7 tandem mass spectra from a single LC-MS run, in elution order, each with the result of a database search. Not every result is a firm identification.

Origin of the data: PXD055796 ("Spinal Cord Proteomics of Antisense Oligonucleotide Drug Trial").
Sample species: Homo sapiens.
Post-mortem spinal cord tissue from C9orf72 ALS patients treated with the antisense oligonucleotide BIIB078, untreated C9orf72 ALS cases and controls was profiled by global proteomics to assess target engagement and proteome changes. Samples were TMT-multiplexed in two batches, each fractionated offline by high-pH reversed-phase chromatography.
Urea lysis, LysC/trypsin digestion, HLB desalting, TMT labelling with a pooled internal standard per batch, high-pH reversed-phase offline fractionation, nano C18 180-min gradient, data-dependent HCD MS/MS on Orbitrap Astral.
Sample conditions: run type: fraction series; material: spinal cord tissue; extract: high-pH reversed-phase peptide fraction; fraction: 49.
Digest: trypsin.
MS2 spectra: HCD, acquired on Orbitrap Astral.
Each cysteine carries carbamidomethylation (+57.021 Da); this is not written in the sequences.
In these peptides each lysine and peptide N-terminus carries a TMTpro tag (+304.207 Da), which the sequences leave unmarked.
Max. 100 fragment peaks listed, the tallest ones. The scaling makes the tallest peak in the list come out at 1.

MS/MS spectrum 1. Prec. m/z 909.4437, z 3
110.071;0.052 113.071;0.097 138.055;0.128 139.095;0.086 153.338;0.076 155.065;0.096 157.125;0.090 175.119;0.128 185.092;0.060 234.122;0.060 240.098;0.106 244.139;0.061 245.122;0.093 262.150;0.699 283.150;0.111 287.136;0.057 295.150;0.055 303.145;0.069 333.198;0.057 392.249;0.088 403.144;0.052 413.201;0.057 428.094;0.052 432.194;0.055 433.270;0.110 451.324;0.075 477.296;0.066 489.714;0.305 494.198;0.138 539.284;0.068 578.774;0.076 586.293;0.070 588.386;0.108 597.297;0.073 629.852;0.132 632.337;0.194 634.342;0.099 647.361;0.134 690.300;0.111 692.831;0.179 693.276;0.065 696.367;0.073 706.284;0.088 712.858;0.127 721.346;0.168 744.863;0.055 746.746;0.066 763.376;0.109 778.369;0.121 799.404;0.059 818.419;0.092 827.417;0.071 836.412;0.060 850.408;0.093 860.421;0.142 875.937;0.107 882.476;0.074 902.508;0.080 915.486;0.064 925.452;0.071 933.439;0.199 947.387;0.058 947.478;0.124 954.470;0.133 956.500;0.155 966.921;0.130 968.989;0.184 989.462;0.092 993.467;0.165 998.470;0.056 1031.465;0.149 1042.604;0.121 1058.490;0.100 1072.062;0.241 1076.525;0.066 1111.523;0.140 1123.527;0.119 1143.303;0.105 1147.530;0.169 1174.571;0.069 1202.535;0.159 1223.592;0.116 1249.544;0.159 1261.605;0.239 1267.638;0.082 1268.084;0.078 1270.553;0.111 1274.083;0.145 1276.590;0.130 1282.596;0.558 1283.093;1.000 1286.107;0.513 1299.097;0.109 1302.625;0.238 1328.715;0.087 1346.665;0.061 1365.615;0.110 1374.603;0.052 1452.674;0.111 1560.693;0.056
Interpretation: QMMSATAQNREPESVEQLESR as its M+1 isotope, 99%
Fragment assignments: y1+ (175.119), y2-H2O+ (244.139), y2-NH3+ (245.122), y2+ (262.150), internal PESV (413.201), b1+ (433.270), y10-NH3++ (578.774), y5+ (632.337), y12-NH3++ (721.346), y13-NH3++ (778.369), b14++ (933.439), y8+ (947.478), b6+ (954.470), y9-H2O+ (1058.490), y9+ (1076.525), b17++ (1111.523), b19-H2O++ (1223.592), y11+ (1302.625)

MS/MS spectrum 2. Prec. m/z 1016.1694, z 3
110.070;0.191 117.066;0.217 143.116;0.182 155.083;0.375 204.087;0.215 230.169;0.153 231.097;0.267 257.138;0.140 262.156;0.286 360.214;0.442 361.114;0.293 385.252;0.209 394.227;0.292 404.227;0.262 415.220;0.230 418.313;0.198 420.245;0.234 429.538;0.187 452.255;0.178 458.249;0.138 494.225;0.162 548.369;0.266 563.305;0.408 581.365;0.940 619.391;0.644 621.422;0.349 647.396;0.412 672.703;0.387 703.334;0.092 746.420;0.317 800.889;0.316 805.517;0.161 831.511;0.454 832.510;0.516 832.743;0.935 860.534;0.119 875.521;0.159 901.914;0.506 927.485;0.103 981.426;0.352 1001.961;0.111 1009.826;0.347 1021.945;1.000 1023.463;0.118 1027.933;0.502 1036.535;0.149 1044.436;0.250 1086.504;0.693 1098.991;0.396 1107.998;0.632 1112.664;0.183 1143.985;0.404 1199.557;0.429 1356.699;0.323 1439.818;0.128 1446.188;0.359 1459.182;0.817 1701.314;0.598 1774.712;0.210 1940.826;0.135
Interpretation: IYHLPDAESDEDEDFKEQTR as its M+1 isotope, 60%
Fragment assignments: H immonium (110.070), y3+ (404.227), b2+ (581.365), y10++ (800.889), b4+ (831.511), b4+ isotope (832.510), y12++ (901.914), y14++ (1001.961), prec-H2O+++ (1009.826), y16-H2O++ (1098.991), y16++ (1107.998), y8+ (1356.699)

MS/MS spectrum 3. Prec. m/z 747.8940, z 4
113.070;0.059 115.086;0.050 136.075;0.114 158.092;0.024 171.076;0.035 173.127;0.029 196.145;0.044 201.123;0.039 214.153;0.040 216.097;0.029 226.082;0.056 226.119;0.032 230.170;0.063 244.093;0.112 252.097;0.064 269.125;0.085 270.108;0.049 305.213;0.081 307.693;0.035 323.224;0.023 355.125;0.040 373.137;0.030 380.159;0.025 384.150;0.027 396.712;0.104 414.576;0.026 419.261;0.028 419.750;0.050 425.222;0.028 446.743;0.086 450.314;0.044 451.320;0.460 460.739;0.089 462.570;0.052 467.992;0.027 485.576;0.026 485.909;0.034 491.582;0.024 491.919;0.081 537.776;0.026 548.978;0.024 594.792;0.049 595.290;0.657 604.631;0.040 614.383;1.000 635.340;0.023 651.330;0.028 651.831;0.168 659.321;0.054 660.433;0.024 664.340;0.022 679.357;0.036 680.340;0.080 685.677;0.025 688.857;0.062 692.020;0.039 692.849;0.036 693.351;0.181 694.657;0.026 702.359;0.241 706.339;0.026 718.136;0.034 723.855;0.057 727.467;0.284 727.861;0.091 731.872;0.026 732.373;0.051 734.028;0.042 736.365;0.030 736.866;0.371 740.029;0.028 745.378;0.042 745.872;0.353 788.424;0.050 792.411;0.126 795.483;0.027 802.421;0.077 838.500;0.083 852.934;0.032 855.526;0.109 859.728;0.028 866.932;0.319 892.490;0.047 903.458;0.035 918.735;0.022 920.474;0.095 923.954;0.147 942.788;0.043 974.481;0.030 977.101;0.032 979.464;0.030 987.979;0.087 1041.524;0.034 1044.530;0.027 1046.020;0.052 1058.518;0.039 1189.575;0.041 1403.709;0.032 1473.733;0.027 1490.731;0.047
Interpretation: RESDGAPGDLTSLENERQ(deam)IYK as its M+1 isotope, 45% / RESDGAPGDLTSLEN(deam)ERQIYK as its M+1 isotope, 30% / RESDGAPGDLTSLENERQIYK as its M+2 isotope, 15%
Fragment assignments (first sequence): Y immonium (136.075), internal SL-CO (173.127), internal SL (201.123), internal EN-CO (216.097), internal EN-H2O (226.082), internal GAP (226.119), internal EN (244.093), internal PGD (270.108), tag ion (305.213), y2++ (307.693), internal ENE-H2O (355.125), internal ENE (373.137), b4++ (396.712), b5++ (425.222), y1+ (451.320), b6++ (460.739), b8++ (537.776), b9++ (595.290), y2+ (614.383), b10++ (651.831), b11-H2O++ (693.351), b11++ (702.359), y3+ (727.467), b12-H2O++ (736.866), b12++ (745.872), b4+ (792.411), b13++ (802.421), y4-H2O+ (838.500), b14++ (866.932), b6-NH3+ (903.458), b6+ (920.474), b15++ (923.954), b16-H2O++ (979.464), b9+ (1189.575), b11+ (1403.709), b12+ (1490.731)

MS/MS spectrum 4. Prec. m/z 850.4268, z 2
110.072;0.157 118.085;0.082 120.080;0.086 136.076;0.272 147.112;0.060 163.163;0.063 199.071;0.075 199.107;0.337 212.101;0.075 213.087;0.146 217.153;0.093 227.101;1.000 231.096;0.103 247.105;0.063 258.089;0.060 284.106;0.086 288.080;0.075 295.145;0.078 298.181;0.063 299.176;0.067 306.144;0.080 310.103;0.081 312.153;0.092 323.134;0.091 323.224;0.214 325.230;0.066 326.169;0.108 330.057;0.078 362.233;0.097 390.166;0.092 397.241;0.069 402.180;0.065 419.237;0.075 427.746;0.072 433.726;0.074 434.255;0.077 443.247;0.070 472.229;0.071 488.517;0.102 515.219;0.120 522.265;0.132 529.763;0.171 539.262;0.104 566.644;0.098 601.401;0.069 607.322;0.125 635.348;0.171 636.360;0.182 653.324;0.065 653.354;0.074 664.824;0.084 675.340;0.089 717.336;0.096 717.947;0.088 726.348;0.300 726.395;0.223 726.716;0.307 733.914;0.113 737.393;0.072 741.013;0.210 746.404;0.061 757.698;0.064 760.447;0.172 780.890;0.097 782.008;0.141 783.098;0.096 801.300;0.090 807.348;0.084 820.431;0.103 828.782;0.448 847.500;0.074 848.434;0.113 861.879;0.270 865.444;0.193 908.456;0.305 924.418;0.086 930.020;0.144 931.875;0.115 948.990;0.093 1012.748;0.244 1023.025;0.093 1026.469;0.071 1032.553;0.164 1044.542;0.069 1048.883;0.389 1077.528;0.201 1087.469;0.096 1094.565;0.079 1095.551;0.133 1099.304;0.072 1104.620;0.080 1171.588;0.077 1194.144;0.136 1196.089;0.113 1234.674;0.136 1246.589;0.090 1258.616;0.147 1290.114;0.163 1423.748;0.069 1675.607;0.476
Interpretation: GCLTEQTYPEVV, 75%
Fragment assignments: y1+ (118.085), Y immonium (136.076), y2+ (217.153), b1+ (362.233), y4+ (443.247), b2+ (522.265), b3+ (635.348), b5+ (865.444), b7-NH3+ (1077.528)

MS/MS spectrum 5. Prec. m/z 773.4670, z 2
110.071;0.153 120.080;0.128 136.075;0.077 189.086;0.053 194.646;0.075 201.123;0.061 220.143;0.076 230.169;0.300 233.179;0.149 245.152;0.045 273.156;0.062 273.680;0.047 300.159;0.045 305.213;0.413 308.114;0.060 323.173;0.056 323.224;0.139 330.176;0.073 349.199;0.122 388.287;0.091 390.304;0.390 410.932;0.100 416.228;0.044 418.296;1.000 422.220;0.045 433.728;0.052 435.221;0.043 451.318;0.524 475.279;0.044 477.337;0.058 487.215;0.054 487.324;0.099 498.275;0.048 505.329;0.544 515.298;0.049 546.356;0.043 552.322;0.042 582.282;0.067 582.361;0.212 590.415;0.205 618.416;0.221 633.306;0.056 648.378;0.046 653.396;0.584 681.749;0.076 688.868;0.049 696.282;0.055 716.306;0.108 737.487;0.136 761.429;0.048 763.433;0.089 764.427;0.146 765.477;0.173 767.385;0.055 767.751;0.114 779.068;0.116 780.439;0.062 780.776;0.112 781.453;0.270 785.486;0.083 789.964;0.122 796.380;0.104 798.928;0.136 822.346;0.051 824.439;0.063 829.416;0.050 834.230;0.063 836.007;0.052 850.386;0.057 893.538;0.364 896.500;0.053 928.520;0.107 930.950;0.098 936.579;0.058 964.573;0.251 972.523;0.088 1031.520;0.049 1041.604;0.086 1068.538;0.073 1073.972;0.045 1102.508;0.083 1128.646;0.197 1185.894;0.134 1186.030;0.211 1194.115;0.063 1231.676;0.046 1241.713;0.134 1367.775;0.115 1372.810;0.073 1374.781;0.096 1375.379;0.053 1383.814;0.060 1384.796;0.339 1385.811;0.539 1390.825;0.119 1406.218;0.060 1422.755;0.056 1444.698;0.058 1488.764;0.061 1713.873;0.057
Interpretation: ISLFQAMK, 99%
Fragment assignments: F immonium (120.080), internal SL (201.123), tag ion (305.213), a1+ (390.304), b1+ (418.296), y1+ (451.318), a2+ (477.337), b2+ (505.329), y2+ (582.361), a3+ (590.415), b3+ (618.416), y3+ (653.396), a4+ (737.487), y4-NH3+ (764.427), b4+ (765.477), y4+ (781.453), b5+ (893.538), y5+ (928.520), a6+ (936.579), b6+ (964.573), y6+ (1041.604), y7+ (1128.646)

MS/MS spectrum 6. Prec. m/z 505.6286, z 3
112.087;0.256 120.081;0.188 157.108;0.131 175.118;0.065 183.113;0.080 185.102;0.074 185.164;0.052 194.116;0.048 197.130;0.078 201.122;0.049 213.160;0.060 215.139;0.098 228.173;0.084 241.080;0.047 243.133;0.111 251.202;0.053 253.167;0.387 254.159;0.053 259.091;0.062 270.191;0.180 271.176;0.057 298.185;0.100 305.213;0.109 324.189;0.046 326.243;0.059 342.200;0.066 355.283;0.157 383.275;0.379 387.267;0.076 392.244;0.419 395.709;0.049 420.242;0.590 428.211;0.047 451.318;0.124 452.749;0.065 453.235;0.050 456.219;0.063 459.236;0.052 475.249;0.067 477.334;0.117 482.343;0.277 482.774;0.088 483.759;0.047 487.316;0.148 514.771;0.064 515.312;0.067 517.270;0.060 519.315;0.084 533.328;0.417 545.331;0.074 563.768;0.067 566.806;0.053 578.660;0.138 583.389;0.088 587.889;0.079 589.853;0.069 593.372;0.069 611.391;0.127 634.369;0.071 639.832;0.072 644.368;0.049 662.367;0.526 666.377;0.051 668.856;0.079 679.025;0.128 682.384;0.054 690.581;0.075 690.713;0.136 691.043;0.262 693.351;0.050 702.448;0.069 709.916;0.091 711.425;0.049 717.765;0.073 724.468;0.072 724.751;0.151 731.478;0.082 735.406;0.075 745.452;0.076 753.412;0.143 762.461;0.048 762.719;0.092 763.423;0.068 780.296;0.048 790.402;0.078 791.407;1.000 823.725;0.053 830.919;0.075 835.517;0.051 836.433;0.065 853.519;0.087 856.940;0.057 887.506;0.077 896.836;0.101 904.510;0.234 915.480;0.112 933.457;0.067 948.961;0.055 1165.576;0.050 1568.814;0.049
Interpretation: unidentified

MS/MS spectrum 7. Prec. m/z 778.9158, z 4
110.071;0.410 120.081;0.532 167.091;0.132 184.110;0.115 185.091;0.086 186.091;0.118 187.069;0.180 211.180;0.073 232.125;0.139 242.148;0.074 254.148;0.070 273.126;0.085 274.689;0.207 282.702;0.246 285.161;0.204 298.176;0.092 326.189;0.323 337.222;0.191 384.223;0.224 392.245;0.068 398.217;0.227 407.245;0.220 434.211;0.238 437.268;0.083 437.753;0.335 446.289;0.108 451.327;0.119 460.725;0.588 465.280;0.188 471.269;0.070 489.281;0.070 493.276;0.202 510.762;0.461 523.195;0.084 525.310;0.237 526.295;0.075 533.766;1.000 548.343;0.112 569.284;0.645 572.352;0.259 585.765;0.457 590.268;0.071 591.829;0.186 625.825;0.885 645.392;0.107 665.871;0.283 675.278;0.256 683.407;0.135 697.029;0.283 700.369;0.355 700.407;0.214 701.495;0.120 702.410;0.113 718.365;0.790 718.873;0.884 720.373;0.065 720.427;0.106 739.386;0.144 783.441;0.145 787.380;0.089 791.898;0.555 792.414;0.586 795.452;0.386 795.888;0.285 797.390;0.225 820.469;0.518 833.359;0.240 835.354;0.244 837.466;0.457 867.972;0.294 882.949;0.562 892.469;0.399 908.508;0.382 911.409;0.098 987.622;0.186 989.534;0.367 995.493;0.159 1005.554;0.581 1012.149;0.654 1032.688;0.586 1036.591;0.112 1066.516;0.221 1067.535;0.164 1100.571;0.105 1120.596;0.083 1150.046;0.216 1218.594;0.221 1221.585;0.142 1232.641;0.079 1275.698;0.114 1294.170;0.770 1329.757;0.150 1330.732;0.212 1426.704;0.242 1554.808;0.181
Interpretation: RPDFMDALQGFLSPLNPAHQLGNLR as its M+1 isotope, 60% / RPDFMDALQGFLSPLN(deam)PAHQLGNLR, 35%
Fragment assignments (first sequence): H immonium (110.071), F immonium (120.081), internal LSP (298.176), internal PAHQ (434.211), internal PLNPA (493.276), b6++ (533.766), b7++ (569.284), y5+ (572.352), b8++ (625.825), a3+ (645.392), y13-NH3++ (700.369), y6+ (700.407), b10++ (718.365), b10++ isotope (718.873), b11++ (791.898), b4+ (820.469), y7+ (837.466), b13-H2O++ (882.949), y8+ (908.508), y9+ (1005.554), b6+ (1066.516), b8-H2O+ (1232.641)